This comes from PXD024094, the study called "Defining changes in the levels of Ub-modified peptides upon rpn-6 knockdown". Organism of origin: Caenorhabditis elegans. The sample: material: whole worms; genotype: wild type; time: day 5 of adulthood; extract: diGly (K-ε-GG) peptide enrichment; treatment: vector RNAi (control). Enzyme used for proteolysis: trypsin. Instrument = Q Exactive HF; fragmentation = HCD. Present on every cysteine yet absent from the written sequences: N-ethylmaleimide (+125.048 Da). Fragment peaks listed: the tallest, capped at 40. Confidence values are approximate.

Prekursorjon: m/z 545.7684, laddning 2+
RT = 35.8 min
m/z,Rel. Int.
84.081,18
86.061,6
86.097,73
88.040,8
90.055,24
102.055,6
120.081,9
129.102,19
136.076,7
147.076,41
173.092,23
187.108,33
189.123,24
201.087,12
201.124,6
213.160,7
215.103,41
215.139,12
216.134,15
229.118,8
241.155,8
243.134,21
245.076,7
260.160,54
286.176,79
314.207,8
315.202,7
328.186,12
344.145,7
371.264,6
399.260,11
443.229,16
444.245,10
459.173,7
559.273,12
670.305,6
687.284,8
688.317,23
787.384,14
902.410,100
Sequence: SKVEDEVDVA, almost certain
Formula: C45H75N11O20
Backbone bonds with an ion: 8 of 9
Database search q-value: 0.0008
From protein: Uncharacterized protein T28D9.1 (T28D9.1, Q10020)
Position in protein: 109-118
Species: Caenorhabditis elegans
Peptide ends: one end was not made by the enzyme
Order not shown by the fragments: S1-K2
Fragment ions: immonium K-NH3 at 84.08, immonium D at 88.04, y1+ at 90.06, immonium E at 102.06, y2+ at 189.12, b2+ at 216.13, b3+ at 315.20, internal VED at 344.15, b4+ at 444.25, internal DEVD at 459.17, b5+ at 559.27, b6-H2O+ at 670.31, b6+ at 688.32, b7+ at 787.38, b8+ at 902.41